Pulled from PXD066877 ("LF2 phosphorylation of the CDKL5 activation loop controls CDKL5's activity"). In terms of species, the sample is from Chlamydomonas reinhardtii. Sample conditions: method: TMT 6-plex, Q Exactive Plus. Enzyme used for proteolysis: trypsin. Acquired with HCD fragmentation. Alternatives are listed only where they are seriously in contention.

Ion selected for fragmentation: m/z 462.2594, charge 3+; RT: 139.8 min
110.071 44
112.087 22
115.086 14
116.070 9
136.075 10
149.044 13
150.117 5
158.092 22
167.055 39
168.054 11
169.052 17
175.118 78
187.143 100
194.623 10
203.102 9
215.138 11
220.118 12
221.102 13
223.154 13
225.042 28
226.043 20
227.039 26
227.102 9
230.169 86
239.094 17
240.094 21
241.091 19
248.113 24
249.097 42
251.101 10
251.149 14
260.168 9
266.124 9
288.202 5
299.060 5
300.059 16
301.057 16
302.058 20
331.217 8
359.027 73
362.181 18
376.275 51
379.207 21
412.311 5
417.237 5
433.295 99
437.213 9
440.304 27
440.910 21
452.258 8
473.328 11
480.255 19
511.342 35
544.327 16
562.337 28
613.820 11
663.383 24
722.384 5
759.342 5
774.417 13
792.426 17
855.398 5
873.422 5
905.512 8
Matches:
#1 TLQHIETEGK[TMT6plex] - 0.99
Modifications: a TMT 6/10/11-plex tag on K10; Formula: C57[13C]4H102N15[15N]O20; Monoisotopic mass: 1383.7561 Da; Mass error: +0.2 ppm; Share of listed intensity explained: 39%; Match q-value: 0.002; Taxon: Chlamydomonas reinhardtii
Fragment annotation: [(376.275, "y1"), (433.295, "y2"), (562.337, "y3"), (663.383, "y4"), (792.426, "y5"), (905.512, "y6"), (215.138, "b2"), (480.255, "b4"), (722.384, "b6"), (544.327, "y3-H2O"), (774.417, "y5-H2O"), (187.143, "a2"), (452.258, "a4"), (379.207, "int(LQH)"), (110.071, "immonium H"), (230.169, "tag ion")]